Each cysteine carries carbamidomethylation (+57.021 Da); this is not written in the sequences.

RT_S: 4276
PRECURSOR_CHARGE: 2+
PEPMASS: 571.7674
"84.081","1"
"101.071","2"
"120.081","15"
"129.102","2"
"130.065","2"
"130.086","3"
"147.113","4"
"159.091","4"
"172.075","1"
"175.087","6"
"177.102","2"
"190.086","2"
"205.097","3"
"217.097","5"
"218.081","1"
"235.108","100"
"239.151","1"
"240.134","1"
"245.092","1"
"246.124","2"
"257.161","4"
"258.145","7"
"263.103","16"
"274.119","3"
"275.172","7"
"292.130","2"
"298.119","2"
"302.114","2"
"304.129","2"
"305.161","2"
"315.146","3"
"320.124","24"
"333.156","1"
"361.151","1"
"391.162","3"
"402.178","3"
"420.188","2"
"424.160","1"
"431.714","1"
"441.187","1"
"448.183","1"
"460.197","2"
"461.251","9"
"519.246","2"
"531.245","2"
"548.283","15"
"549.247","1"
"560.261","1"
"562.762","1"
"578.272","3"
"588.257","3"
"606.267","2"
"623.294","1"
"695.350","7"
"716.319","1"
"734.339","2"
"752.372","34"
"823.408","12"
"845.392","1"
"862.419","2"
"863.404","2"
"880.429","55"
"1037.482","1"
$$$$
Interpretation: DFGAGFSWQK
P(correct): 0.99
Alternatives: none found
Formula: C54H71N13O15 | Explained intensity: 88% | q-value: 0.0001 | Taxon: Pisum sativum | Measured neutral mass: 1141.520 Da | Order taken from the database: D1-F2
Ion assignments: 84.081 = immonium K-NH3 | 101.071 = immonium Q | 120.081 = immonium F | 129.102 = y1-H2O | 130.086 = y1-NH3 | 147.113 = y1 | 159.091 = immonium W | 177.102 = FG-CO internal | 205.097 = FG internal | 235.108 = a2 | 245.092 = b2-H2O | 246.124 = SW-CO internal | 257.161 = y2-H2O | 258.145 = y2-NH3 | 263.103 = b2 | 274.119 = SW internal | 275.172 = y2 | 292.130 = a3 | 302.114 = b3-H2O | 315.146 = WQ internal | 320.124 = b3 | 333.156 = FGAG internal | 391.162 = b4 | 402.178 = SWQ internal | 420.188 = a5 | 431.714 = y8-H2O++ | 448.183 = b5 | 461.251 = y3 | 548.283 = y4 | 549.247 = FSWQ internal | 562.762 = precursor-H2O++ | 695.350 = y5 | 752.372 = y6 | 823.408 = y7 | 862.419 = y8-H2O | 863.404 = y8-NH3 | 880.429 = y8

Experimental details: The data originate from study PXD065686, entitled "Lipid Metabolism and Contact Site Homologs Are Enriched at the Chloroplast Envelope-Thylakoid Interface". organism=Lathyrus oleraceus. Experimental condition: material: chloroplast membrane fraction; extract: sucrose gradient membrane fraction, in-gel tryptic digest. The proteins had been digested by trypsin. Which instrument? Orbitrap Eclipse.